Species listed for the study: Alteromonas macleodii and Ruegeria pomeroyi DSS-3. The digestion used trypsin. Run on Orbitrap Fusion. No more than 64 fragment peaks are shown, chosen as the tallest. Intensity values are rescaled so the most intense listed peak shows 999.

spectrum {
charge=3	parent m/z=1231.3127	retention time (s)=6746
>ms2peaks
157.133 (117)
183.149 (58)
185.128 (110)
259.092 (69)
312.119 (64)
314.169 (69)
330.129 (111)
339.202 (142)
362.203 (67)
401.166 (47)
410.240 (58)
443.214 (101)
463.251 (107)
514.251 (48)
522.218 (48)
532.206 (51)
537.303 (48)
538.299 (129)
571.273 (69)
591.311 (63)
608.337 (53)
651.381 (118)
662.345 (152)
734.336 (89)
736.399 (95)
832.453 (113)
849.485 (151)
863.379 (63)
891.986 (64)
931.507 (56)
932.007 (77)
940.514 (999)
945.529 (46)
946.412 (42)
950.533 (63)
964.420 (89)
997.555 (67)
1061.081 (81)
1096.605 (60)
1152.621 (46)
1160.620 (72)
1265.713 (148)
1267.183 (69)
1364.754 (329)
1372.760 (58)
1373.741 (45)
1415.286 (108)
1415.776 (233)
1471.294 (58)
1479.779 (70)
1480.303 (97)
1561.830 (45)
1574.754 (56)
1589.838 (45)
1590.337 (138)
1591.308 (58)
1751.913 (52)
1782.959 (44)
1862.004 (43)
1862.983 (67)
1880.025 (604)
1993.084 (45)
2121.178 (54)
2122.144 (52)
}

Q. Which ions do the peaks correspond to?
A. y4 362.203 | y5 +T 463.251 | y6 +Q 591.311 | y7 +A 662.345 | y9 +GI 832.453 | y10 +L 945.529 | y14 1372.760 | y18 1782.959 | y18 2+ 891.986 | y19 +P 1880.025 | y19 2+ 940.514 | y20 +I 1993.084 | y22 +GA 2121.178 | y22 2+ 1061.081 | y23 2+ +A 1096.605 | y24 2+ +Q 1160.620 | y26 2+ +PI 1265.713 | y28 2+ +PT 1364.754 | y29 2+ +T 1415.286 | y30 2+ +E 1479.779 | y32 2+ +GY 1589.838 | b2 +AI 185.128 | b3 +E 314.169 | b4 +E 443.214 | b5 +A 514.251 | b6 +G 571.273 | b7 +Y 734.336 | b8 +E 863.379 | b9 +T 964.420 | y19-H2O 1862.004 | y19-NH3 1862.983 | y19-H2O 2+ 931.507 | y19-NH3 2+ 932.007 | y30-NH3 2+ 1471.294 | b9-H2O 946.412 | a2 157.133 | internal-EE 259.092 | internal-EEA-H2O 312.119 | internal-EEA 330.129 | internal-PIQ 339.202 | internal-PIQA 410.240 | internal-PTPIQ 537.303 | internal-PIQAGA 538.299 | internal-PTPIQA 608.337 | y29 2+ isotope 1415.776 | y32 2+ isotope 1590.337

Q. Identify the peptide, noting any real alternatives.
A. AIEEAGYETPTPIQAGAIPPALEGRDVLGIAQTGTGK - 99%

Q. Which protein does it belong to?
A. DEAD-box ATP-dependent RNA helicase RhpA (rhlE, Q5LTH1, Ruegeria pomeroyi), residues 16 to 52.

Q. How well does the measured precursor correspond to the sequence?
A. The calculated m/z is 1231.3108, so the error is +1.6 ppm.

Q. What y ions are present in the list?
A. y4, y5, y6, y7, y9, y10, y14, y18, y19, y20, y22, y23, y24, y26, y28, y29, y30 and y32.

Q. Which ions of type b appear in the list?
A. b2, b3, b4, b5, b6, b7, b8 and b9.